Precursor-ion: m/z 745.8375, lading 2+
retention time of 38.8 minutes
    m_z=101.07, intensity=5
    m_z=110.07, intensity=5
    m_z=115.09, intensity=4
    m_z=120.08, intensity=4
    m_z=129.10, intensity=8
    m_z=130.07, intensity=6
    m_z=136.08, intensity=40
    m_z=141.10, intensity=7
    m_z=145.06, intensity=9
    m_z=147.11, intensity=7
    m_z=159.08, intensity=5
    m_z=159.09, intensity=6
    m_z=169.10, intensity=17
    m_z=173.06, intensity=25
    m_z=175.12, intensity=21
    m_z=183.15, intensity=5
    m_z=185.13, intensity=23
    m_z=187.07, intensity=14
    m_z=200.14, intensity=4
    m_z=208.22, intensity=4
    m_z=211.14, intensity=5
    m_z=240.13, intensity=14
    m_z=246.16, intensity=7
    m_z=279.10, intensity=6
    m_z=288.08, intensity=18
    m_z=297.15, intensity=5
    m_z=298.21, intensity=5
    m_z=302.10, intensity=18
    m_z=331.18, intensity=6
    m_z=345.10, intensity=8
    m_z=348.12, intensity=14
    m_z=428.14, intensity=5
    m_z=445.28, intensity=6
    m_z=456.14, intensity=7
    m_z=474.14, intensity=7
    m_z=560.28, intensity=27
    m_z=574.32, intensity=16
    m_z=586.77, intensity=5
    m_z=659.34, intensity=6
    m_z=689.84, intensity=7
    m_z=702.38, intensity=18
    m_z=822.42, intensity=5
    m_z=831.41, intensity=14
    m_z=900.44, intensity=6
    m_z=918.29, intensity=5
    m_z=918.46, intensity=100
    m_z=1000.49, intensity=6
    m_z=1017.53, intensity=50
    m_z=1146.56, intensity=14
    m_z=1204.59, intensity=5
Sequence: DGDGEVSEQEFLR(+10)
How sure: 99%
Mods: a heavy SILAC label on R13; Calculated monoisotopic mass: 1489.6560 Da; Precursor mass error: +3.0 ppm; Bonds covered: 11 of 12; Source protein: Centrin-2 (CETN2, P41208); Species: Homo sapiens; Observed mass: 1489.660 Da
Assigned peaks: 101.07 Imm-Q | 120.08 Imm-F | 145.06 a2 | 159.08 int GE-CO | 173.06 b2 | 185.13 y1 | 187.07 int GE | 288.08 b3 | 298.21 y2 | 302.10 int DGE | 345.10 b4 | 445.28 y3 | 456.14 b5-H2O | 474.14 b5 | 574.32 y4 | 702.38 y5 | 831.41 y6 | 900.44 y7-H2O | 918.46 y7 | 1000.49 y8-NH3 | 1017.53 y8 | 1146.56 y9

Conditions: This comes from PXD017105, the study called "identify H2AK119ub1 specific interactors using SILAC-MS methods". Taxon: Homo sapiens. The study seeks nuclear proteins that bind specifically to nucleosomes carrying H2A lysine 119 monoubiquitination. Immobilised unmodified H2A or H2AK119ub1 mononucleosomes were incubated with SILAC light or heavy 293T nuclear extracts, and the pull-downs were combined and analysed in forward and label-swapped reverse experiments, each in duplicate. Proteins were cut into peptides with trypsin. Spectra were recorded on Q Exactive using HCD fragmentation.